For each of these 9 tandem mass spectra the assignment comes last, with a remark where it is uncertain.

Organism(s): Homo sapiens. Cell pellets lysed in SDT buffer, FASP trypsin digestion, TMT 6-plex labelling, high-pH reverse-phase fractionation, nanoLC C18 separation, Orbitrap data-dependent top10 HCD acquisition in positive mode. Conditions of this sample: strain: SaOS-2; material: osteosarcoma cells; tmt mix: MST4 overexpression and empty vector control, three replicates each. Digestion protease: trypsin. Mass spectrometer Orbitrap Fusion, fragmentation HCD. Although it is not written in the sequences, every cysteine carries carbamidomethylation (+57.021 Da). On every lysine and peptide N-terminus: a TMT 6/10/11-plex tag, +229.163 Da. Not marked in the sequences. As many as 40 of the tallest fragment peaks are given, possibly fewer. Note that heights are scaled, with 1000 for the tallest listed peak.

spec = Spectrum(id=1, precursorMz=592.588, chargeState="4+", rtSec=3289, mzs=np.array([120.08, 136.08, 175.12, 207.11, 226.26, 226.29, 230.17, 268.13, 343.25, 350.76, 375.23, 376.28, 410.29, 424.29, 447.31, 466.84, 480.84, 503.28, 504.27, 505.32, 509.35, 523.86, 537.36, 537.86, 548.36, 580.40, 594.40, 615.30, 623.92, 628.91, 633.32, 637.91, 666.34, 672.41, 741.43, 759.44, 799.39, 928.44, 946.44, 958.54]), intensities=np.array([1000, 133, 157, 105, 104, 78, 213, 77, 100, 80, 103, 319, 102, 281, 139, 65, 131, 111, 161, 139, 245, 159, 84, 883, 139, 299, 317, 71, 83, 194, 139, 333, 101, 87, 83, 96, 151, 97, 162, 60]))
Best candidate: KLFIGGLSFET(-h2o)TEESLR (40%); or KLFIGGLSFETT(-h2o)EESLR (40%); or KLFIGGLSFE(-h2o)TTEESLR (5%)
These differ only in where the modification sits.
Annotation for the leading candidate: immonium F at 120.08, y1 at 175.12, tag ion at 230.17, b2^2+ at 350.76, y3 at 375.23, b3^2+ at 424.29, b4^2+ at 480.84, y4 at 504.27, b5^2+ at 509.35, b6^2+ at 537.86, b7^2+ at 594.40, y5-H2O at 615.30, b8-H2O^2+ at 628.91, y5 at 633.32, b8^2+ at 637.91, y7-H2O at 799.39, y8-H2O at 928.44, y8 at 946.44

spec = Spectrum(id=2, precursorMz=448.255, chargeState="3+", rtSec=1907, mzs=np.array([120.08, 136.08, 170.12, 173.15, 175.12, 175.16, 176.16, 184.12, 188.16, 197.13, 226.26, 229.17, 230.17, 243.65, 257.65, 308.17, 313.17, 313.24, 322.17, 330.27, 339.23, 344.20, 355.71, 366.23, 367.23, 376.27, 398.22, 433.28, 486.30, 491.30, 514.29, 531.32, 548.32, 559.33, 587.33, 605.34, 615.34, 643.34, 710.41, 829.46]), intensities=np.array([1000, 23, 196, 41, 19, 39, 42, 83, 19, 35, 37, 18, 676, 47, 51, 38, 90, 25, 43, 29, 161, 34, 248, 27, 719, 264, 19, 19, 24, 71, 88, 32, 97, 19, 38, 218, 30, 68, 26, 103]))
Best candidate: no peptide assigned

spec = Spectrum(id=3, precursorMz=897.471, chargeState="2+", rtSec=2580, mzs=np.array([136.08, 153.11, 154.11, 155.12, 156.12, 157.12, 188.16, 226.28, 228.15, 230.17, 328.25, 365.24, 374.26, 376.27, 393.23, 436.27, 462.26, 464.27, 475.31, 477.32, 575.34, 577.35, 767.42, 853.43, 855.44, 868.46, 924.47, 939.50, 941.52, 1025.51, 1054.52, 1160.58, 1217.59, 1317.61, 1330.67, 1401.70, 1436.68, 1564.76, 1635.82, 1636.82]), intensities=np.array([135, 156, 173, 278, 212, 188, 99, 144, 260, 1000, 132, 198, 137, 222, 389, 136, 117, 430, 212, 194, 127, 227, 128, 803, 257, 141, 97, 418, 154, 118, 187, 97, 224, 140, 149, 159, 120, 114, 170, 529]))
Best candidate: YALYDAS(fo)FETK (65%)
Annotation: immonium Y at 136.08, tag ion at 230.17, a1 at 365.24, y1 at 376.27, b1 at 393.23, a2 at 436.27, b2 at 464.27, y2 at 477.32, b3 at 577.35, b5 at 855.44, y5 at 868.46, y6 at 939.50, y7 at 1054.52, y8 at 1217.59, b9 at 1317.61, y9 at 1330.67, y10 at 1401.70

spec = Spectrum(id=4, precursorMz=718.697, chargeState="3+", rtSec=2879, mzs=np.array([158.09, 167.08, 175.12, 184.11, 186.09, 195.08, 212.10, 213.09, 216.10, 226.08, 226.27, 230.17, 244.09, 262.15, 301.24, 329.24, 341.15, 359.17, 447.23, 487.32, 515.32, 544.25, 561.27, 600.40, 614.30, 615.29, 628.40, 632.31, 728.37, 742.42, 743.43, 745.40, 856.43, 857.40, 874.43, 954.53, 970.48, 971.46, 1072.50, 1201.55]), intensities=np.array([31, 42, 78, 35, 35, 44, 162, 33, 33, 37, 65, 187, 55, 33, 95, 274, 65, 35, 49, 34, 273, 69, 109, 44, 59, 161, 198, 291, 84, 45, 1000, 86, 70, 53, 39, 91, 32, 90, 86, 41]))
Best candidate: VWLDPNE(-h2o)TNEIANANSR (55%); or VWLDPNET(-h2o)NEIANANSR (30%)
These differ only in where the modification sits.
Annotation for the leading candidate: y1-NH3 at 158.09, y1 at 175.12, internal PN-CO at 184.11, internal AN at 186.09, internal PN at 212.10, internal DP at 213.09, internal TN at 216.10, internal NE(-h2o) at 226.08, tag ion at 230.17, internal NE at 244.09, y2 at 262.15, a1 at 301.24, b1 at 329.24, y3-NH3 at 359.17, y4 at 447.23, a2 at 487.32, b2 at 515.32, y5-NH3 at 544.25, y5 at 561.27, a3 at 600.40, y6-H2O at 614.30, y6-NH3 at 615.29, b3 at 628.40, y6 at 632.31, y7-NH3 at 728.37, b4 at 743.43, y7 at 745.40, y8-H2O at 856.43, y8-NH3 at 857.40, y8 at 874.43, b6 at 954.53, y9-H2O at 970.48, y9-NH3 at 971.46, y10-NH3 at 1072.50

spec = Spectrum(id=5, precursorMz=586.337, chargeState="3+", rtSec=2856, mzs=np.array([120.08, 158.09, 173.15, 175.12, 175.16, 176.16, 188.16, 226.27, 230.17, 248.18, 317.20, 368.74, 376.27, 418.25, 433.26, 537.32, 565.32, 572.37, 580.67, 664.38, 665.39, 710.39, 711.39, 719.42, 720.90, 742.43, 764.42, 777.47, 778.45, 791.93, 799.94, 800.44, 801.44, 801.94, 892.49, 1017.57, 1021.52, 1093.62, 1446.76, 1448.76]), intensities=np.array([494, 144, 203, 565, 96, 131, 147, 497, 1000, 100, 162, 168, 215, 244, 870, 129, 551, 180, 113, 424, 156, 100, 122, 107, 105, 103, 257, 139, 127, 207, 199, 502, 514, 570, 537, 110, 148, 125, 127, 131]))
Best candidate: no peptide assigned

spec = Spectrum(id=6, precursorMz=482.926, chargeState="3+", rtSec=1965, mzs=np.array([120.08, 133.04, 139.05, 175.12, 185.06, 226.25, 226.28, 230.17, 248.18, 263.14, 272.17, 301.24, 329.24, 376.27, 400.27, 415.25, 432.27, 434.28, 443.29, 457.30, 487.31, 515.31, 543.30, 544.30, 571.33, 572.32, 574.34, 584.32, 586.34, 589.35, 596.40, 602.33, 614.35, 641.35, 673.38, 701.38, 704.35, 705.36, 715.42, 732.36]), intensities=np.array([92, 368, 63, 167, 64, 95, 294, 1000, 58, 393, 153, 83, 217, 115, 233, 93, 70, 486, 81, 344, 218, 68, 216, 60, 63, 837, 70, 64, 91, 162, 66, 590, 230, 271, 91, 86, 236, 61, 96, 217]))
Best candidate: VAGDCLDE(-h2o)K (75%); or VAGDCLD(-h2o)EK (15%)
These differ only in where the modification sits.
Annotation for the leading candidate: immonium C(cam) at 133.04, tag ion at 230.17, a1 at 301.24, b1 at 329.24, y1 at 376.27, b2 at 400.27, b3 at 457.30, y2 at 487.31, b4 at 572.32, y3-H2O at 584.32, y3 at 602.33, y4 at 715.42, b5 at 732.36

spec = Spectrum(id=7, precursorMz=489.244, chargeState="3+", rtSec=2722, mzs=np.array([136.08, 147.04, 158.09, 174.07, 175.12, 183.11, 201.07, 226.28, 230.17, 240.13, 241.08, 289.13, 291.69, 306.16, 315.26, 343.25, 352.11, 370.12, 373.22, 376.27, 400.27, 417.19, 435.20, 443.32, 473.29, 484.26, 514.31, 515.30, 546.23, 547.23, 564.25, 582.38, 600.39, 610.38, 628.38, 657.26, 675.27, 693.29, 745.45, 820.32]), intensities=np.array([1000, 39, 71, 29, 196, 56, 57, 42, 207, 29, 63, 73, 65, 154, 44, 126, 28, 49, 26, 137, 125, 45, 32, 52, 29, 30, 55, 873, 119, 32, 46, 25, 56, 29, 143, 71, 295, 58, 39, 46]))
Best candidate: unassigned

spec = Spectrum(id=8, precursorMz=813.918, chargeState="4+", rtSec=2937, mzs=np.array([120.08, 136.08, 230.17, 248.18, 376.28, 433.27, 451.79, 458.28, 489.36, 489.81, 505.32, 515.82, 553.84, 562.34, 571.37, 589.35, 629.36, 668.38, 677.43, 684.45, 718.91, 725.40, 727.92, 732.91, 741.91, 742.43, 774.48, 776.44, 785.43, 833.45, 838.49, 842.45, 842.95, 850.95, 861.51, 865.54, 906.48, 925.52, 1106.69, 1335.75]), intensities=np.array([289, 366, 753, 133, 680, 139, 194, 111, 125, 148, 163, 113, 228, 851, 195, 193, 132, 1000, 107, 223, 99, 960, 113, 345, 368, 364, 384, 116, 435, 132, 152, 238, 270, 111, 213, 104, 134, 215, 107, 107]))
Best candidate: KFMIQGGDFSNQN(deam)GTGGESIYGEK (65%); or KFMIQGGDFSNQNGTGGESIYGEK as its M+1 isotope (25%)
Deamidation and a 13C precursor both add about 1 Da.
Annotation for the leading candidate: immonium F at 120.08, immonium Y at 136.08, tag ion at 230.17, y1 at 376.28, b3^2+ at 433.27, b4^2+ at 489.81, y2 at 505.32, b5^2+ at 553.84, y3 at 562.34, b8^2+ at 668.38, y4 at 725.40, b9-H2O^2+ at 732.91, b9^2+ at 741.91, b10^2+ at 785.43, b11-H2O^2+ at 833.45, y5 at 838.49, b11^2+ at 842.45, b11^2+ 13C at 842.95, b3 at 865.54, b12^2+ at 906.48, y6 at 925.52, b5 at 1106.69, b8 at 1335.75

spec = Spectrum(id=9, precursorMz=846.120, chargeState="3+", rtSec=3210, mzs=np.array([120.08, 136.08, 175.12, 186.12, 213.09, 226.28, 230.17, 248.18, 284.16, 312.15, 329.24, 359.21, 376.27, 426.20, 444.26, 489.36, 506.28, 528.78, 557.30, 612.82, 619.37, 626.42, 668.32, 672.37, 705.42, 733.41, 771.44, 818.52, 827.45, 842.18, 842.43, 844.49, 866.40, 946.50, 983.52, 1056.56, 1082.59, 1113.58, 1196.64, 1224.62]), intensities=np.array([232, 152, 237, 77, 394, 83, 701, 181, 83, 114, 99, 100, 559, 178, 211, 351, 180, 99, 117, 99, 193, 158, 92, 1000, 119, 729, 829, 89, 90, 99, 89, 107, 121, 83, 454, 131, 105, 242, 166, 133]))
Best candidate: VDIDVPDVNVQGPDW(diox)HLK (90%)
Annotation: internal PD at 213.09, tag ion at 230.17, internal DVP at 312.15, b1 at 329.24, y1 at 376.27, internal PDVN at 426.20, b2 at 444.26, y2 at 489.36, y6^2+ at 528.78, y7^2+ at 557.30, y8-NH3^2+ at 612.82, y3 at 626.42, b4 at 672.37, b5 at 771.44, y4-NH3 at 827.45, y4 at 844.49, b7 at 983.52, y6 at 1056.56, b8 at 1082.59, y7 at 1113.58, b9 at 1196.64, y8-NH3 at 1224.62